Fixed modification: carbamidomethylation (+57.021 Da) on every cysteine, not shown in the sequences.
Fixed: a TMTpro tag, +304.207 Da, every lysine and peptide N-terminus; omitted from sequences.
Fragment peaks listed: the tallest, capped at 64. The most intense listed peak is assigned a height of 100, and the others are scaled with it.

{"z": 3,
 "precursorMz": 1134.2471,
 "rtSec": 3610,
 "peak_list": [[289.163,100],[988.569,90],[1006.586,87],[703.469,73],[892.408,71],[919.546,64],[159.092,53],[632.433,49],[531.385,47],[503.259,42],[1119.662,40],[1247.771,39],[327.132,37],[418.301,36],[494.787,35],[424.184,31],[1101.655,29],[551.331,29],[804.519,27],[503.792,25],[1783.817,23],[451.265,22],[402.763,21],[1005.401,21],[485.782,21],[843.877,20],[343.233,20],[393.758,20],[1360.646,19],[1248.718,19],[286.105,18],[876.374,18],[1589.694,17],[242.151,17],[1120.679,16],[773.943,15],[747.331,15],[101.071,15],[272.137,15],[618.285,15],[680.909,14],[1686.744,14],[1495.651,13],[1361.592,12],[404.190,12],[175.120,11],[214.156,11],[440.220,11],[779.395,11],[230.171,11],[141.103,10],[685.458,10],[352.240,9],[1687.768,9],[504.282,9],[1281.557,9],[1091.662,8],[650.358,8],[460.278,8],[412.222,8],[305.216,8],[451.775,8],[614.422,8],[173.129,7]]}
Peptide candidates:
1. LLTATDSIQLWAPPGGDILEEEEDVDNR, confident
Molecular formula: C142[13C]7H235N35[15N]2O53
Theoretical neutral mass: 3399.7006 Da
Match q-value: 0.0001
Source protein: DmX-like protein 2 (Dmxl2, Q8BPN8)
Residues: 125-152
Protein's organism: Mus musculus
Measured neutral mass: 3399.719 Da
Order not fixed by the main ion series: Q9-A12, G15-E21
Peak assignments:
289.16 y(2)
988.57 b(7)-18
1006.59 b(7)
703.47 b(4)
892.41 y(16)^2
919.55 b(6)
159.09 immonium W
632.43 b(3)
531.39 b(2)
503.26 y(4)
1119.66 b(8)
327.13 PGGD internal
418.30 b(1)
424.18 PPGGD internal
1101.66 b(8)-18
804.52 b(5)
1783.82 y(16)
843.88 y(15)^2
876.37 y(7)
1589.69 y(14)
242.15 IQ internal
747.33 y(6)
101.07 immonium Q
272.14 y(2)-17
618.29 y(5)
1686.74 y(15)
404.19 y(3)
175.12 y(1)
214.16 IQ-28 internal
685.46 b(4)-18
1091.66 a(8)
305.22 whole tag
614.42 b(3)-18

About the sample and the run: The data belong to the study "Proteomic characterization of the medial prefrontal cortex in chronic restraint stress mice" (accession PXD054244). Sample source (organism): Mus musculus. Sample details: material: medial prefrontal cortex. The sample was digested using trypsin. Source instrument: Orbitrap Fusion Lumos.